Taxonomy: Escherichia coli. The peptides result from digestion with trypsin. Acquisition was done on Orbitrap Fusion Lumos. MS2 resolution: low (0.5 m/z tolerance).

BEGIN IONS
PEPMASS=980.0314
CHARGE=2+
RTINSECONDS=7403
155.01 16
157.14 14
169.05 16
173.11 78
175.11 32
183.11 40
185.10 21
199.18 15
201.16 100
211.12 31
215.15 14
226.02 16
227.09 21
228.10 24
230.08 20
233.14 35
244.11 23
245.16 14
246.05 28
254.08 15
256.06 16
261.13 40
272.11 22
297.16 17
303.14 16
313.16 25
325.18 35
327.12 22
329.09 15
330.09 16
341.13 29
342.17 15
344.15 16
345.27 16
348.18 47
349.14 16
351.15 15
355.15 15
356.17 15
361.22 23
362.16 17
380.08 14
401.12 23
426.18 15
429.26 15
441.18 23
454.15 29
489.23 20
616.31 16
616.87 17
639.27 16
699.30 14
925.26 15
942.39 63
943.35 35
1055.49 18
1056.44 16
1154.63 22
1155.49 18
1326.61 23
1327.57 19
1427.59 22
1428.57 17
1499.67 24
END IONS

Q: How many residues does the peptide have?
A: 18 residues.

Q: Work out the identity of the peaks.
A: 201.16 = b2, 173.11 = a2, 942.39 = y8, 348.18 = b3, 183.11 = b2-H2O, 943.35 = y8 isotope, 175.11 = y1, 361.22 = y3, 1326.61 = y12, 1427.59 = y13, 1154.63 = y10, 489.23 = y4, 1327.57 = y12 isotope, 1155.49 = y10 isotope, 1055.49 = y9, 1428.57 = y13 isotope, 344.15 = y3-NH3, 330.09 = b3-H2O, 157.14 = y1-H2O

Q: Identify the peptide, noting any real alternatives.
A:
1. SLFLATGDVLPLNEKGER 99%